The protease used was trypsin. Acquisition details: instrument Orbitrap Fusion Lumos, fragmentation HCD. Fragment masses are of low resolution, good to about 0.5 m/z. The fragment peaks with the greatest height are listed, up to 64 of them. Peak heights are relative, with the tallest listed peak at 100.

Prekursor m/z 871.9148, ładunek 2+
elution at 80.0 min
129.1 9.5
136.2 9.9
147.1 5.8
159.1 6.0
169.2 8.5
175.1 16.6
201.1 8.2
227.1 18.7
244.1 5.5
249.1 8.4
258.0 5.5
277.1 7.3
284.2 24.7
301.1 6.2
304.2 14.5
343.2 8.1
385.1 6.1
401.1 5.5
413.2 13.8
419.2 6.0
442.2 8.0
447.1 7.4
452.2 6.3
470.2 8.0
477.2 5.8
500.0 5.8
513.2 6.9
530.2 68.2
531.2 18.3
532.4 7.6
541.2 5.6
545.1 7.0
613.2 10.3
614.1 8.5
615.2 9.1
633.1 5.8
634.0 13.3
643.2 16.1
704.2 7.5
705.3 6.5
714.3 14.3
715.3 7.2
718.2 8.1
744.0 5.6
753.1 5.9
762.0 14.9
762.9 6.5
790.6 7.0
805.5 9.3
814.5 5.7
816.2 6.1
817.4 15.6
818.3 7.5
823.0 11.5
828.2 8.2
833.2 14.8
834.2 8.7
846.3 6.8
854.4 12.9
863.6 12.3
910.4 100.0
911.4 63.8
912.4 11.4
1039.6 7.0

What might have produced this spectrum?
{"YGPEGEAEPVAIPEER": "99%"}

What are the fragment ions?
175.1 is y1 | 304.2 is y2 | 419.2 is a4 | 447.1 is b4 | 513.2 is y4-17 | 530.2 is y4 | 531.2 is y4 13C | 615.2 is b6-18 | 633.1 is b6 | 643.2 is y5 | 704.2 is b7 | 714.3 is y6 | 715.3 is y6 13C | 762.0 is y14(2+) | 833.2 is b8 | 834.2 is b8 13C | 910.4 is y8 | 911.4 is y8 13C | 1039.6 is y9

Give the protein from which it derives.
DNA polymerase subunit gamma-1 (Polg, P54099), residues 161 to 176.